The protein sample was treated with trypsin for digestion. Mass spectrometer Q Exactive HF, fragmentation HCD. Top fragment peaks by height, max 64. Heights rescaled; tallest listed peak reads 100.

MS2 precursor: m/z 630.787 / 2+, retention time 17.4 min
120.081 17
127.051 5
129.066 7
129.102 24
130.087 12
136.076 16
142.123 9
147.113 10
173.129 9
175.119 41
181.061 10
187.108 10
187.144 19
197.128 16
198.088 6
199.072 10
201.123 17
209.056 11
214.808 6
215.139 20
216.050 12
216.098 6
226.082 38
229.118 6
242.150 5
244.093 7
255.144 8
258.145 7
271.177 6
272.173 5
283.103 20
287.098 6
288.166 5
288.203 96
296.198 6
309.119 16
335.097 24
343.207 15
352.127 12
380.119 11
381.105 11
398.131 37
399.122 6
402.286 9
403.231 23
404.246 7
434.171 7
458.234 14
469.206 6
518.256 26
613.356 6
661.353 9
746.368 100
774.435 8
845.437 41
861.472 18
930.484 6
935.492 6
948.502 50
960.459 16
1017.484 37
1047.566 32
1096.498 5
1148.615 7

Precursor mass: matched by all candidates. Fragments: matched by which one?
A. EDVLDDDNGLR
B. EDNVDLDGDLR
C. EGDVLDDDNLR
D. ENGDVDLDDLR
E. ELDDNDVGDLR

D: ENGDVDLDDLR. Ion types: b and y; matched: 2 for A, 3 for B, 2 for C, 9 for D and 3 for E.

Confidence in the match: 99%
Assigned peaks: y1 at 175.119, int DL-CO at 201.123, a2 at 216.098, b2-H2O at 226.082, int DL at 229.118, b2 at 244.093, y2-NH3 at 271.177, b3-H2O at 283.103, int NGD at 287.098, y2 at 288.203, b4-H2O at 398.131, y3 at 403.231, y4 at 518.256, y6 at 746.368, y7 at 845.437, y8 at 960.459, y9 at 1017.484